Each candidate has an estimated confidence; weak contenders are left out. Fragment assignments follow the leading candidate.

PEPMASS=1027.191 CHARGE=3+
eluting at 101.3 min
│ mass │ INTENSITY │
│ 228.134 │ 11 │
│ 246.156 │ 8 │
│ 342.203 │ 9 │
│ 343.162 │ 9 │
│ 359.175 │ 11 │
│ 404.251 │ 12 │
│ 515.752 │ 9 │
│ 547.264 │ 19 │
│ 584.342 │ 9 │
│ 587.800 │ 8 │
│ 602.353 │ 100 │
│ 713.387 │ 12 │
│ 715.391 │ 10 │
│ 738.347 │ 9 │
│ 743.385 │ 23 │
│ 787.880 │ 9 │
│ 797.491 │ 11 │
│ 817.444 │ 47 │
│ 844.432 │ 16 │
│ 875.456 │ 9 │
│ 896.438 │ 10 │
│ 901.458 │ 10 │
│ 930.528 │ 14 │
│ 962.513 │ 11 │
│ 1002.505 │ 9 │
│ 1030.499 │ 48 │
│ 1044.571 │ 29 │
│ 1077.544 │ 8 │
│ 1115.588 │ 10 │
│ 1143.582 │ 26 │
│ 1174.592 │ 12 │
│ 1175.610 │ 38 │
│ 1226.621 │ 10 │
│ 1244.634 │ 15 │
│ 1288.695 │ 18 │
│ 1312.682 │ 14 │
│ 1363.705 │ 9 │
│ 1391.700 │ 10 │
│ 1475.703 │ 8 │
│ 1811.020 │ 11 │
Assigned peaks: 404.251 (y4), 602.353 (y6 +PT), 817.444 (y8 +SQ), 930.528 (y9 +I), 1044.571 (y10 +N), 1175.610 (y11 +M), 1288.695 (y12 +L), 547.264 (b4), 743.385 (b6 +PV), 844.432 (b7 +T), 901.458 (b8 +G), 1030.499 (b9 +E), 515.752 (b9++), 1143.582 (b10 +I), 1244.634 (b11 +T), 1391.700 (b12 +F), 896.438 (b16++), 584.342 (y6-H2O), 713.387 (y7-NH3), 1226.621 (b11-H2O), 715.391 (a6), 1002.505 (a9), 1115.588 (a10), 1363.705 (a12), 228.134 (internal NI), 343.162 (internal PTGS), 359.175 (internal LMN)
Candidate: FQRDPVTGEITFTNNALMNISQPTGSIK, 99%
Elemental formula: C134H215N37O44S | Share of listed intensity explained: 81% | Bonds covered: 15 of 27 | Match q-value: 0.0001 | From protein: Organic solvent tolerance protein OstA (HMPREF0397_0253, D5RAL8) | Neutral mass: 3078.551 Da | Residues the ladder does not order: F1-D4, P5-V6, T13-A16, S21-Q22, P23-T24, G25-K28

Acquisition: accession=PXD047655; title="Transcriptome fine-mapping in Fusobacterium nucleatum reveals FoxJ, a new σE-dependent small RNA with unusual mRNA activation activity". Species of origin: Fusobacterium nucleatum subsp. nucleatum ATCC 23726. Sample conditions: strain: ATCC 23726; material: cells; genome: NZ_CP028109.1. Digest: trypsin. The fragmentation method was HCD, and the measurements were made on Orbitrap Fusion.